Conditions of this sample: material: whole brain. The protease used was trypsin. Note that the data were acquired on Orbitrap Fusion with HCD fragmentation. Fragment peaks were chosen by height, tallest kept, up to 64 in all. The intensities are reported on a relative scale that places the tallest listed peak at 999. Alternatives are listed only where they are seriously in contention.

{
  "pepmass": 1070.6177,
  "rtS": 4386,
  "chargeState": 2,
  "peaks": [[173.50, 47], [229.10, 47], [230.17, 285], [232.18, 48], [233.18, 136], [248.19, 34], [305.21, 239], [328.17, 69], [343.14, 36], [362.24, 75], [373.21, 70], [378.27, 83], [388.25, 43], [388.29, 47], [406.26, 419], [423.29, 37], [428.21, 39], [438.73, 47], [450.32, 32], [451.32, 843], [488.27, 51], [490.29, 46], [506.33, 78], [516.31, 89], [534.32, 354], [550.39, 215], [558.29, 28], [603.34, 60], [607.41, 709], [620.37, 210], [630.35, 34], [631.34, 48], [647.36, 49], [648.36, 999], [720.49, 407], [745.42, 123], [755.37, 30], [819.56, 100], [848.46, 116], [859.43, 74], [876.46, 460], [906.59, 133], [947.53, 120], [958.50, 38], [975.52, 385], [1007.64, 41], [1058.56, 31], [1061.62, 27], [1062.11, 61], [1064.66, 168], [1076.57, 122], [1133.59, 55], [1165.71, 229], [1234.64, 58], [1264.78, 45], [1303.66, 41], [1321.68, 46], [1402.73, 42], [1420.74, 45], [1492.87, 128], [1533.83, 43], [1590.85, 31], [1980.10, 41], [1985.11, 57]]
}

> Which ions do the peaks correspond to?
ion	m/z
b3+	648.36
y1+	451.32
y3+	607.41
b5+	876.46
b1+	406.26
y4+	720.49
b6+	975.52
b2+	534.32
cleaved tag	305.21
y9+	1165.71
y2+	550.39
a3+	620.37
y8+	1064.66
y6+	906.59
y12+	1492.87
b4+	745.42
b7+	1076.57
a6+	947.53
a5+	848.46
y5+	819.56
b2-H2O+	516.31
a1+	378.27
a2+	506.33
b5-NH3+	859.43
PMV internal	328.17
precursor-NH3++	1062.11
b9+	1234.64
b8+	1133.59
b3-NH3+	631.34
PM internal	229.10
b10+	1321.68
y10+	1264.78
b11+	1420.74
b12+	1533.83
b11-H2O+	1402.73
y7+	1007.64
b10-H2O+	1303.66
b6-NH3+	958.50
NPM internal	343.14
b3-H2O+	630.35
b7-H2O+	1058.56
b13+	1590.85
precursor-H2O++	1061.62

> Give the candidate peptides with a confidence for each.
[+304.2071]-TQNPMVTGTSVLGVK[+304.2071]
Assignment confidence: high, 99%
Competing matches: none

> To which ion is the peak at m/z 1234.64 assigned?
Peak at m/z 1234.64, assigned b9+: the first 9 residues (TQNPMVTGT), charge 1+.

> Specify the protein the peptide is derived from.
Proteasome subunit beta type-4 (Psmb4, P34067), residues 45 to 59.